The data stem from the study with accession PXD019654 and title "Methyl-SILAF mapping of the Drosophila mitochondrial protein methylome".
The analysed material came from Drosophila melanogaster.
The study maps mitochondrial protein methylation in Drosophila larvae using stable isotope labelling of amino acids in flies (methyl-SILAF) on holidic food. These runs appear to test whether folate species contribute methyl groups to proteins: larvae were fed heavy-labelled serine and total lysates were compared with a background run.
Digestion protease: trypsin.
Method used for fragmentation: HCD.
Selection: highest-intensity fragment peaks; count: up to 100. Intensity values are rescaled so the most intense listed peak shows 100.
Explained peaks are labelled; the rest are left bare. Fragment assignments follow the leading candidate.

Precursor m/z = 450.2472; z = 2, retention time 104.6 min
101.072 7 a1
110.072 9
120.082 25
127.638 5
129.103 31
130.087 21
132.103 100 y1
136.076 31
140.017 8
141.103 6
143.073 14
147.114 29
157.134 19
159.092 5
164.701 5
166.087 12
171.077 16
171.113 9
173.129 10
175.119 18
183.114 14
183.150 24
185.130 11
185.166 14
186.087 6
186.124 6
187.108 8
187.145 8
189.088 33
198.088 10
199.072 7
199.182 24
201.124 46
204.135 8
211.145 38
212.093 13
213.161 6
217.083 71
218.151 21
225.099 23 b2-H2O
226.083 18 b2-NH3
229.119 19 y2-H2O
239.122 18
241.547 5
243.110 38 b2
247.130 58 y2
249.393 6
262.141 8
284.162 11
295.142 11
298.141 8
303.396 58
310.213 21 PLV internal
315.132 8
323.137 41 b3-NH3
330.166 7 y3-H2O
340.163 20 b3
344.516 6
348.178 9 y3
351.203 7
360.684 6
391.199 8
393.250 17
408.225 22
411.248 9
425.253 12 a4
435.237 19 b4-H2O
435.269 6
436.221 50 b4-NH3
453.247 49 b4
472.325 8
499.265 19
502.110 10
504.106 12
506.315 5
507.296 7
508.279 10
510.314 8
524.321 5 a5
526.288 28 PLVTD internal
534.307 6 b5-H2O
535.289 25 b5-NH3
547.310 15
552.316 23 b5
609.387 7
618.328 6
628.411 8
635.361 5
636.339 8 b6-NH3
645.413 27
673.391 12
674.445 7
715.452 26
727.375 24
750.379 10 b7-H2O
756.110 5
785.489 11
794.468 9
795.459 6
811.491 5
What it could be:
  QNPLVTDL | 99%
Mods: none | Molecular formula: C39H66N10O14 | Cleavages seen: 6 of 7 | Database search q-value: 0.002 | Protein's organism: Drosophila melanogaster | Neutral mass: 898.480 Da | Order not fixed by the main ion series: Q1-N2